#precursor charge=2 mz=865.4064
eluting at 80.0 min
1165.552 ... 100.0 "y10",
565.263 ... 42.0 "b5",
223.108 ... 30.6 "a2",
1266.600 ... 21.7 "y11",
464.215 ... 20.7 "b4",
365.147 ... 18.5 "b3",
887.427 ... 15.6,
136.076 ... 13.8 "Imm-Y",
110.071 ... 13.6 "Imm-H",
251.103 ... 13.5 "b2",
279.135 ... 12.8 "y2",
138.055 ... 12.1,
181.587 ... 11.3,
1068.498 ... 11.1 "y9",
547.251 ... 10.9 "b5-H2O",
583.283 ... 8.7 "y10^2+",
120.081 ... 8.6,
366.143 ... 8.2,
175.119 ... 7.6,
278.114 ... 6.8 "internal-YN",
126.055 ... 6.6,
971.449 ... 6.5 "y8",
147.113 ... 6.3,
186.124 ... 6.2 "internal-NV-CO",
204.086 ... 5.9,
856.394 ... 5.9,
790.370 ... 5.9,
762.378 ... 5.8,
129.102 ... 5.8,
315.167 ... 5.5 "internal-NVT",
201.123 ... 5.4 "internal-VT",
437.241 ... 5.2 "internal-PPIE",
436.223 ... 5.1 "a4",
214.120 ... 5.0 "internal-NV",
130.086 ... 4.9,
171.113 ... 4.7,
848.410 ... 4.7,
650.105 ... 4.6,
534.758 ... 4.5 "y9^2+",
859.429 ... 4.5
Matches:
  SYNVTPPPIEESHPY (confident)
Chemical formula: C79H112N18O26
Mass error: -0.7 ppm
Intensity explained: 74%
Protein: Bisphosphoglycerate mutase (BPGM, P07738)
Measured neutral mass: 1728.798 Da
Order taken from the database: S1-Y2, P8-H13, P14-Y15

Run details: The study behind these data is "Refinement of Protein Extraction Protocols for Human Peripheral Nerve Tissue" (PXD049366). This one is from Homo sapiens. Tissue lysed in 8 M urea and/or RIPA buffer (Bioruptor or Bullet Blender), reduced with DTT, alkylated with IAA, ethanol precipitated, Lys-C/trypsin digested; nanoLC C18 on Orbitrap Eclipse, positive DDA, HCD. Protease used: trypsin. The peptide ions were fragmented by HCD; the mass spectrometer was Orbitrap Eclipse.